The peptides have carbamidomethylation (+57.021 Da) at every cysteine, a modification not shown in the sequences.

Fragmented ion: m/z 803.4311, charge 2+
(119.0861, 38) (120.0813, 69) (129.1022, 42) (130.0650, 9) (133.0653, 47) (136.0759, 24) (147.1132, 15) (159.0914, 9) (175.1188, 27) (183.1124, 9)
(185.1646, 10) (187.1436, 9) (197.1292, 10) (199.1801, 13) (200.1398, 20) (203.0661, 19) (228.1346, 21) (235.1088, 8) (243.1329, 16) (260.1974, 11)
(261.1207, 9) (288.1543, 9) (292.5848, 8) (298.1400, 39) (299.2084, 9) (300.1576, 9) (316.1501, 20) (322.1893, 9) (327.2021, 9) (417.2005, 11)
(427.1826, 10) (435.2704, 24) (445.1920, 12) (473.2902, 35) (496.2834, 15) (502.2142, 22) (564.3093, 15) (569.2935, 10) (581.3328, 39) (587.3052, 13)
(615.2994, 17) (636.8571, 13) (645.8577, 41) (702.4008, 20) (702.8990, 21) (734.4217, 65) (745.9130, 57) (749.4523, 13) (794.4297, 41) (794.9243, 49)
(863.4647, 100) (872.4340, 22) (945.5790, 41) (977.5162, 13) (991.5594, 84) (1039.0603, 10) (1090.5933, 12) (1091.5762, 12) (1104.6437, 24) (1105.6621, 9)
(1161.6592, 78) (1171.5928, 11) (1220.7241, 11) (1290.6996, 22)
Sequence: DSLEGLKEGLELFR (very high, 99%)
PTMs: none; Molecular formula: C71H116N18O24; Source protein: RNA polymerase-associated protein CTR9 (CTR9, P89105); Taxon: Saccharomyces cerevisiae; Measured neutral mass: 1604.848 Da; Residues whose order the peaks leave open: G9-L10
Interpreted peaks: 175.1188 -> y1 | 322.1893 -> y2 | 435.2704 -> y3 | 564.3093 -> y4 | 734.4217 -> y6 | 863.4647 -> y7 | 991.5594 -> y8 | 496.2834 -> y8++ | 1104.6437 -> y9 | 1161.6592 -> y10 | 581.3328 -> y10++ | 1290.6996 -> y11 | 645.8577 -> y11++ | 702.4008 -> y12++ | 745.9130 -> y13++ | 203.0661 -> b2 | 316.1501 -> b3 | 445.1920 -> b4 | 502.2142 -> b5 | 615.2994 -> b6 | 872.4340 -> b8 | 1171.5928 -> b11 | 636.8571 -> y11-H2O++ | 298.1400 -> b3-H2O | 427.1826 -> b4-H2O | 288.1543 -> a3 | 417.2005 -> a4 | 587.3052 -> a6 | 794.4297 -> parent-H2O++ | 794.9243 -> parent-NH3++ | 243.1329 -> internal LE | 299.2084 -> internal GLK | 300.1576 -> internal LEG | 120.0813 -> F immonium | 702.8990 -> y12++ isotope

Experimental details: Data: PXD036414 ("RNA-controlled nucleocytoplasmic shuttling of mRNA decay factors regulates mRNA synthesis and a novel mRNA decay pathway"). Sample source (organism): Saccharomyces cerevisiae. Conditions of this sample: treatment: anti-FLAG pull-down (bait Xrn1-FLAG); extract: SDS-PAGE in-gel tryptic digest. The proteins underwent trypsin digestion. Peptides were fragmented with HCD and the spectra were recorded on Q Exactive.